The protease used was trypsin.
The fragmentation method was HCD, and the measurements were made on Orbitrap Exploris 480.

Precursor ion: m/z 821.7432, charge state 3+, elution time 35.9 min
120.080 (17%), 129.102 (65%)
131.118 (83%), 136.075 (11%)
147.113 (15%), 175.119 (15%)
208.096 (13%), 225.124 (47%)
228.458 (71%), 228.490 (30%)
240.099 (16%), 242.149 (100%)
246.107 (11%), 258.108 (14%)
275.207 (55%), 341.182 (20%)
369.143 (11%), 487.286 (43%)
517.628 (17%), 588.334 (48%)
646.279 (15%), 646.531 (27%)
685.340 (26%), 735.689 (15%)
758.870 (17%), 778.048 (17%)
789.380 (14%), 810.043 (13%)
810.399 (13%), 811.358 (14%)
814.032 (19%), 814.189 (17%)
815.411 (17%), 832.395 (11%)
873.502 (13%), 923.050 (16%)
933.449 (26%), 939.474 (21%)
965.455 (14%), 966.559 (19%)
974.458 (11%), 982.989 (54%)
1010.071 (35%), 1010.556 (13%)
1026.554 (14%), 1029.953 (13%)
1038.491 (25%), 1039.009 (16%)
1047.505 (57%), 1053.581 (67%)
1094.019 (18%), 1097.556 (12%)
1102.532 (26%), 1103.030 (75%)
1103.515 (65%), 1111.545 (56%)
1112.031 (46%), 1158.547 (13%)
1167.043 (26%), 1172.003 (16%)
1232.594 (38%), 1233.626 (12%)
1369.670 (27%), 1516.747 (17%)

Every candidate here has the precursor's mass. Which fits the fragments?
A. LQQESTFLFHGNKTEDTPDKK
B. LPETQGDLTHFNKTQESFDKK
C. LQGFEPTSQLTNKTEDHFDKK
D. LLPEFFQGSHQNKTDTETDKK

Candidate A, LQQESTFLFHGNKTEDTPDKK.

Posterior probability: 0.99
Fragment ions: y1 at 147.113, y2 at 275.207, y4 at 487.286, y5 at 588.334, y7 at 832.395, y8 at 933.449, y11 at 1232.594, y12 at 1369.670, y12 2+ at 685.340, y13 at 1516.747, y13 2+ at 758.870, y14 2+ at 815.411, y16 2+ at 939.474, y17 2+ at 982.989, y18 2+ at 1047.505, y19 2+ at 1111.545, b2 at 242.149, y1-H2O at 129.102, y10-NH3 at 1158.547, y17-NH3 2+ at 974.458, y18-H2O 2+ at 1038.491, y18-NH3 2+ at 1039.009, y19-H2O 2+ at 1102.532, y19-NH3 2+ at 1103.030, y20-NH3 2+ at 1167.043, b2-NH3 at 225.124, QE-H2O internal at 240.099, QE internal at 258.108, PDK internal at 341.182, Imm-F at 120.080